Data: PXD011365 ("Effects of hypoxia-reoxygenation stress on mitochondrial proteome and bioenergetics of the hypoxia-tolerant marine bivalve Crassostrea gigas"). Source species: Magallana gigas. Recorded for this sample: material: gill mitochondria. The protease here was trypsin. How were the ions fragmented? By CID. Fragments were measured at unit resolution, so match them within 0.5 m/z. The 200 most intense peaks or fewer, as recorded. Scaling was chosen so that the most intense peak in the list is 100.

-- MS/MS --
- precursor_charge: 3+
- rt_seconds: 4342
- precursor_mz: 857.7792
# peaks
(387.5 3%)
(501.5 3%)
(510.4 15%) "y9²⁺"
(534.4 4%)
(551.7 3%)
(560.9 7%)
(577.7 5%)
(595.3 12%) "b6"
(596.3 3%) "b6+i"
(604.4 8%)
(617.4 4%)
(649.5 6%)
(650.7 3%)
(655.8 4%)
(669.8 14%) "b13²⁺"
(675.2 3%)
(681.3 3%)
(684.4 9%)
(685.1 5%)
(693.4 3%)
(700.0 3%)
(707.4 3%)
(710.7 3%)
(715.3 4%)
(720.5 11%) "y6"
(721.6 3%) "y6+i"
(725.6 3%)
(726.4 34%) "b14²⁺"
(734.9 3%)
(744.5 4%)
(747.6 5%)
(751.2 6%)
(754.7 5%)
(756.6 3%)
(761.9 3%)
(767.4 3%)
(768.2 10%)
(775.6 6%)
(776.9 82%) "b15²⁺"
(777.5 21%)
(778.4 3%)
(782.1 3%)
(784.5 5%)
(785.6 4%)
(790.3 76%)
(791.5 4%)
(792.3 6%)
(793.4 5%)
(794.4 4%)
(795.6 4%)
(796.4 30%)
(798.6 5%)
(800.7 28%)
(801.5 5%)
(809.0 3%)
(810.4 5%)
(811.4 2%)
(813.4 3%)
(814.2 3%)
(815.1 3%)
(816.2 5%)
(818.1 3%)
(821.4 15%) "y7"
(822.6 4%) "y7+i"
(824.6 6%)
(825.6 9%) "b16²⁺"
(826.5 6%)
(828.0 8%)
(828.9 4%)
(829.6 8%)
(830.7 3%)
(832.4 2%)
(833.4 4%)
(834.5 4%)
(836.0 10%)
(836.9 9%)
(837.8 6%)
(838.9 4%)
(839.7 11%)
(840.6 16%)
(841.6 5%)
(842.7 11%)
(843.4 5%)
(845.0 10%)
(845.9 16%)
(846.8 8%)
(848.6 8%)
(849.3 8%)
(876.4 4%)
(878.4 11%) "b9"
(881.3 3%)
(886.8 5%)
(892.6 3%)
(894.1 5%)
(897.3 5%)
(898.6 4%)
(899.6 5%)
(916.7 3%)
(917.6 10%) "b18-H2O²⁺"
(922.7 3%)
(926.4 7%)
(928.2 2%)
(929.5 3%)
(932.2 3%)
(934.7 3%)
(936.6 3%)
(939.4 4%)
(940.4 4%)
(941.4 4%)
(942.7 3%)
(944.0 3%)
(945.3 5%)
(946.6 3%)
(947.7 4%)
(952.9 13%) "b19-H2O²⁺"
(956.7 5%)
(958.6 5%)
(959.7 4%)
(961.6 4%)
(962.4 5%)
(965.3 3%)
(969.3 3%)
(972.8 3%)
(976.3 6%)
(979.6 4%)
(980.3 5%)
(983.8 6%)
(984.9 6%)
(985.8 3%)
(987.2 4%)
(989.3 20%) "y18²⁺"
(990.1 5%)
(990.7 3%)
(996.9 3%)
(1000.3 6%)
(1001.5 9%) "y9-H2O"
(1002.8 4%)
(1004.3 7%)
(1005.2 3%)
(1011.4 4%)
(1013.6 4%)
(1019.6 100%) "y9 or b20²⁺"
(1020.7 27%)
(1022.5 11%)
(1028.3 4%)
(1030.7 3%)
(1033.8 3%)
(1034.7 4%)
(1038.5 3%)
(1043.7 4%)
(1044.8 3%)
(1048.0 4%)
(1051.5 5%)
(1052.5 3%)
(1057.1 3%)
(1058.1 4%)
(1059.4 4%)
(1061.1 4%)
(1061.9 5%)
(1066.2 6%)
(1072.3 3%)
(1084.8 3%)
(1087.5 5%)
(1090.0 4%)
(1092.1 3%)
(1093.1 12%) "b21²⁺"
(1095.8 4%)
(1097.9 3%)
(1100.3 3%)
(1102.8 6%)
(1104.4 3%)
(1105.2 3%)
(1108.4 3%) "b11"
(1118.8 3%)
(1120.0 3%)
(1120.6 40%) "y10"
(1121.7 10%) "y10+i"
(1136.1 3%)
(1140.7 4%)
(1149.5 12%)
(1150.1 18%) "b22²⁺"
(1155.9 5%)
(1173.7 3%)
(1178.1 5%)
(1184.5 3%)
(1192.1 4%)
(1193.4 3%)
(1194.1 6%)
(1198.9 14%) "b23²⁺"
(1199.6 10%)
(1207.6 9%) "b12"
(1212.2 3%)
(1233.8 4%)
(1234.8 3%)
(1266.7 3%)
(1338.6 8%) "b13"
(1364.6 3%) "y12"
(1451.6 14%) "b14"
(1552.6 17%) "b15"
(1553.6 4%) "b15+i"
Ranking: {"ANPPSQPSVTEVMITPTTADFIVR": 0.90}
Formula: C113H183N29O37S
Explained intensity: 35%
Precursor neutral mass: 2570.316 Da
Residues whose order the peaks leave open: A1-Q6, P7-V9, T10-E11, A19-F21